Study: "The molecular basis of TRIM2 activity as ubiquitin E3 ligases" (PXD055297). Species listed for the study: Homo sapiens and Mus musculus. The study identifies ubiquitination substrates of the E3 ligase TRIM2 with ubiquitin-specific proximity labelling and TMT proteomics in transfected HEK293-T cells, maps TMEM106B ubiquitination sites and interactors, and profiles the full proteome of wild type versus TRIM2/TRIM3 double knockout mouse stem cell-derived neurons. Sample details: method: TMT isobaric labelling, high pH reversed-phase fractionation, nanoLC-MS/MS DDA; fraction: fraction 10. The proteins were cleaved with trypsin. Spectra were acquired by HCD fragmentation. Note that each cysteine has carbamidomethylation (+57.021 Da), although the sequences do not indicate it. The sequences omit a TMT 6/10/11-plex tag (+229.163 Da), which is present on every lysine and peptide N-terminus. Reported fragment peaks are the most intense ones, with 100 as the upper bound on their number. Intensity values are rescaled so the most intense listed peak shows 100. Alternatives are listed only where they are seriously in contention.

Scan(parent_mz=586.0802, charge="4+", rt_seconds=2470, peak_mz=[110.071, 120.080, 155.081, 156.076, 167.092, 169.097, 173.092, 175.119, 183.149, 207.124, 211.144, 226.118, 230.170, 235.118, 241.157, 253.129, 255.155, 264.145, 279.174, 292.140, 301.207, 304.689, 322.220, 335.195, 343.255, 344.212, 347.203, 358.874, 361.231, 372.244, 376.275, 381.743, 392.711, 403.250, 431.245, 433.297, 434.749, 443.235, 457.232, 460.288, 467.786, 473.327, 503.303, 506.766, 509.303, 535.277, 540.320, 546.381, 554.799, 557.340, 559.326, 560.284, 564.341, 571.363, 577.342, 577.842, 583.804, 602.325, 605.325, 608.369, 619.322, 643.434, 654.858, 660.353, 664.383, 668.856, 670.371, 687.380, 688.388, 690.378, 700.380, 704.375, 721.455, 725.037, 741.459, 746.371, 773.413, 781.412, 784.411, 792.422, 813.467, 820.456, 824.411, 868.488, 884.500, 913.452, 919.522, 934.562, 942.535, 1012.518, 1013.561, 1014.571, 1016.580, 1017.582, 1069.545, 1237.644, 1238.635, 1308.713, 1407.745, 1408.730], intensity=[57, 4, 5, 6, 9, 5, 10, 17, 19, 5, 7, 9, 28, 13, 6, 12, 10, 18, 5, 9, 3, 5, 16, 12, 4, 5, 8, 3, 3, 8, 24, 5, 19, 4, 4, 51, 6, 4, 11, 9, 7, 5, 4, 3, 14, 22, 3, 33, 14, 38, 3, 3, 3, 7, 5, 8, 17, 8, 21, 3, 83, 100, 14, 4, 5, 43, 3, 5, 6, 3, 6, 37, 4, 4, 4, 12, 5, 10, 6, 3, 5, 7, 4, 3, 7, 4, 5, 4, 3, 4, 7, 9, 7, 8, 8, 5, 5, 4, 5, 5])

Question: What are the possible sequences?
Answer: {"ARPDDEVGPAVAPGHPLGK": "firm"}

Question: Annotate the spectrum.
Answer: imm H (110.071); internal-GP (155.081); internal-PA (169.097); internal-PL-CO (183.149); internal-HP-CO (207.124); internal-PL (211.144); internal-GPA (226.118); tag ion (230.170); internal-HP (235.118); internal-PGH (292.140); b1 (301.207); y4^2+ (322.220); b4^2+ (335.195); y1 (376.275); b5^2+ (392.711); y2 (433.297); b6^2+ (457.232); y7^2+ (467.786); y8^2+ (503.303); b7^2+ (506.766); b8^2+ (535.277); y3 (546.381); b9^2+ (583.804); b10^2+ (619.322); y4 (643.434); b11^2+ (668.856); b12^2+ (704.375); b14^2+ (781.412); b5 (784.411); b6 (913.452); y7 (934.562); b7 (1012.518); b8 (1069.545); b10 (1237.644); b12 (1407.745)

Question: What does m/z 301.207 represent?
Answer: The m/z 301.207 peak is b1, meaning the first residue (A), charge 1+.

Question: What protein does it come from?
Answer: Choline/ethanolamine transporter FLVCR1 (Flvcr1, B2RXV4, Mus musculus), residues 2 to 20.

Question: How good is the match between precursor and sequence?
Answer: With a calculated m/z of 586.0812, the error comes to -1.7 ppm.

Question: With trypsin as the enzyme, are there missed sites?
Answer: Zero.